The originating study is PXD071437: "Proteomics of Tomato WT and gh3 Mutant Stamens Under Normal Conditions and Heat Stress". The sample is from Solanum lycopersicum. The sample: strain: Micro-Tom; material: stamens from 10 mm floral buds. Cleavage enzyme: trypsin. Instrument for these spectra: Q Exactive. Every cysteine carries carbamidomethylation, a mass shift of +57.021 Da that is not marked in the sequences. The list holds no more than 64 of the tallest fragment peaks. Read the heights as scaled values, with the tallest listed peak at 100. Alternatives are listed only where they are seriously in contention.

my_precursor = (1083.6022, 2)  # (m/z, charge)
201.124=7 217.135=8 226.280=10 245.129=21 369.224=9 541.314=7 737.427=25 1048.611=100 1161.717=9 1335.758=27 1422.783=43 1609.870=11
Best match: SLLPFWSSSLPTLPVTAPPR
Est. probability: 90%
Elemental formula: C103H160N24O27 | Monoisotopic mass: 2165.1885 Da | Mass error: +0.6 ppm | Intensity explained: 92% | Bond coverage: 8 of 19 | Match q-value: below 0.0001 | Source protein: RING-type domain-containing protein (LOC101266678, A0A3Q7ETD7) | Protein's organism: Solanum lycopersicum | Neutral mass: 2165.190 Da | Stretches of unproven order: S1-L2, L3-W6, P11-L13, P14-V15, T16-A17, P18-R20
Marked peaks: b(2)+ 201.124 | int. PF-CO 217.135 | int. PF 245.129 | y(3)+ 369.224 | y(5)+ 541.314 | y(7)+ 737.427 | y(10)+ 1048.611 | y(11)+ 1161.717 | y(13)+ 1335.758 | y(14)+ 1422.783